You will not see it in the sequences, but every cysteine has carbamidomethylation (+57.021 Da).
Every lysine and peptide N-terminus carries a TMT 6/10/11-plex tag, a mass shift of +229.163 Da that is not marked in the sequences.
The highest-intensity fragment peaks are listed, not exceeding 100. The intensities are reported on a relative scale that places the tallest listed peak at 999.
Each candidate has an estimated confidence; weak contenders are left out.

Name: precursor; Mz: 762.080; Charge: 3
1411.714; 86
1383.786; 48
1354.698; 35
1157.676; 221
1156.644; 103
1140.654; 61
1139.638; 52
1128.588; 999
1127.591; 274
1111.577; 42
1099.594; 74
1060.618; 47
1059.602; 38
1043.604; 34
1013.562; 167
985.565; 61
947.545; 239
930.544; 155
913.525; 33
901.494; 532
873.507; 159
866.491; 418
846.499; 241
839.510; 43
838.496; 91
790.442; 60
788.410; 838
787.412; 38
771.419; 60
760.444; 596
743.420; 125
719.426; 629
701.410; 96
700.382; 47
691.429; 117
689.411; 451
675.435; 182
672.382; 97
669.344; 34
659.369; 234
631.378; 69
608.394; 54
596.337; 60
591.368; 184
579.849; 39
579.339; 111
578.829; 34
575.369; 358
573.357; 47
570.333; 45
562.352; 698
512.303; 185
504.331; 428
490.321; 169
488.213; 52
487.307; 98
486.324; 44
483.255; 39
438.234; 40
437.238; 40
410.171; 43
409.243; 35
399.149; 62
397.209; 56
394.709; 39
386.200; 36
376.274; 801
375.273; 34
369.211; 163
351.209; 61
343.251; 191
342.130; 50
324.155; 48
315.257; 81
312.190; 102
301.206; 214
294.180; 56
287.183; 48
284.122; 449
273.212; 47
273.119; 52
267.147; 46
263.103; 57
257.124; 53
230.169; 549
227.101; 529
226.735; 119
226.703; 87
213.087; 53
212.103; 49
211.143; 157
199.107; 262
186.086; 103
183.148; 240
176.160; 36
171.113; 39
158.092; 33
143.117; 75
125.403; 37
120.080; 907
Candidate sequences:
1. IFTQFFDPEGIANAQK, near certain, 99%
Formula: C101[13C]8H164N22[15N]2O29; Calculated mass: 2283.2305 Da; Share of listed intensity explained: 61%; Bond coverage: 15 of 15; Measured neutral mass: 2283.218 Da
Labelled peaks:
mz,ion
120.080,Imm-F
143.117,GI-CO internal
158.092,AN-CO internal
171.113,GI internal
186.086,AN internal
199.107,PE-CO internal
213.087,DP internal
227.101,PE internal
230.169,tag ion
257.124,ANA internal
263.103,FD internal
284.122,PEG internal
315.257,a1
342.130,DPE internal
343.251,b1
376.274,y1
397.209,PEGI internal
399.149,DPEG internal
410.171,FFD internal
486.324,y2-H2O
487.307,y2-NH3
490.321,b2
504.331,y2
573.357,b3-H2O
575.369,y3
578.829,y9^2
591.368,b3
672.382,y4-NH3
689.411,y4
691.429,a4
701.410,b4-H2O
719.426,b4
743.420,y5-NH3
760.444,y5
838.496,a5
839.510,a5 isotope
866.491,b5
913.525,y7-NH3
930.544,y7
985.565,a6
1013.562,b6
1059.602,y8
1111.577,b7-NH3
1128.588,b7
1156.644,y9
1354.698,b9
1411.714,b10
Looks chimeric with: APNFELPEPLTGNLWK, charge 3, m/z 762.10; its peaks: b3 512.303, y2 562.352, b4 659.369, y3 675.435, b5 788.410, y5 846.499, b6 901.494, y6 947.545, y7 1060.618, b8 1127.591, y8 1157.676, y10 1383.786

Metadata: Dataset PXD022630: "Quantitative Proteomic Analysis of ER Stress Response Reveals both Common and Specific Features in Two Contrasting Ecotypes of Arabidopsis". Sample origin: Arabidopsis thaliana. Sample conditions: material: whole seedlings. For digestion, trypsin was used. Measured on Q Exactive (HCD).